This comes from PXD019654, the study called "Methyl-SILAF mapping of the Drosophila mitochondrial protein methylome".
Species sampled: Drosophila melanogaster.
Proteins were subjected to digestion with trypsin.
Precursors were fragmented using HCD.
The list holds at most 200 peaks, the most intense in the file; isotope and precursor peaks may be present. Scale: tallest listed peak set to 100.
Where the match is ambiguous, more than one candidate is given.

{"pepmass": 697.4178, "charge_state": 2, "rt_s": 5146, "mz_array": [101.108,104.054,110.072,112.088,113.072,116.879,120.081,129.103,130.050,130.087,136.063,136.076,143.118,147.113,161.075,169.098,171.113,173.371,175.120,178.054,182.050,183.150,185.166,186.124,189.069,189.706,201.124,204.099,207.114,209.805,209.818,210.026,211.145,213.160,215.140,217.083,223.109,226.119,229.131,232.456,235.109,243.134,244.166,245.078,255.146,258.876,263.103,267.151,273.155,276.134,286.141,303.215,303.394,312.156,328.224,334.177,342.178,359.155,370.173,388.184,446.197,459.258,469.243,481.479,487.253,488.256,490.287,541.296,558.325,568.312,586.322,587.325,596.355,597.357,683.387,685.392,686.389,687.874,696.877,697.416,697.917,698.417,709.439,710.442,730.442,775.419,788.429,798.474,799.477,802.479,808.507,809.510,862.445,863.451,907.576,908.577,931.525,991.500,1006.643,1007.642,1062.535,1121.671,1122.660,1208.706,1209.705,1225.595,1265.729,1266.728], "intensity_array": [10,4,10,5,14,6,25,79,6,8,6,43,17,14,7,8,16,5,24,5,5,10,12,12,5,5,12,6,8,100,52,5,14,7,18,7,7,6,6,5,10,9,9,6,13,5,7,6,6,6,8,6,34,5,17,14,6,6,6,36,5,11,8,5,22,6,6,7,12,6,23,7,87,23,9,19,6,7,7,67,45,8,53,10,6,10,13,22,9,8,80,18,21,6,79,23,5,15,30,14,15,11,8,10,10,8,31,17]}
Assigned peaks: 101.11 -> a1 | 112.09 -> imm(R-NH3) | 169.10 -> b2-NH3 | 175.12 -> y1 | 183.15 -> int(IP-CO) | 185.17 -> int(VI-CO) | 186.12 -> b2 | 211.15 -> int(IP) | 213.16 -> int(VI) | 226.12 -> int(PAG) | 255.15 -> b3-H2O | 273.16 -> b3 | 359.16 -> int(GSDV) | 370.17 -> b4-H2O | 388.18 -> b4 | 459.26 -> a5 | 469.24 -> b5-H2O | 487.25 -> b5 | 488.26 -> b5 M+1 | 558.33 -> a6 | 568.31 -> b6-H2O | 586.32 -> b6 | 587.33 -> b6 M+1 | 596.36 -> y6 | 597.36 -> y6 M+1 | 685.39 -> b7 | 686.39 -> b7 M+1 | 697.42 -> prec²⁺ | 697.92 -> prec²⁺ M+1 | 698.42 -> prec²⁺ M+2 | 709.44 -> y7 | 710.44 -> y7 M+1 | 798.47 -> b8 | 799.48 -> b8 M+1 | 808.51 -> y8 | 809.51 -> y8 M+1 | 907.58 -> y9 | 908.58 -> y9 M+1 | 1006.64 -> y10 | 1007.64 -> y10 M+1 | 1121.67 -> y11 | 1122.66 -> b12 | 1208.71 -> y12 | 1209.71 -> y12 M+1 | 1265.73 -> y13 | 1266.73 -> y13 M+1
Sequence: KGSDVVVIPAGVPR
Posterior probability: 99%
Chemical formula: C62H108N18O18 | Error: +8.7 ppm | Bond coverage: 10 of 13 | Source protein: Malate dehydrogenase, mitochondrial (Mdh2, Q9VEB1) | Taxon: Drosophila melanogaster | Peptide ends: one end was not made by the enzyme | Order taken from the database: P9-V12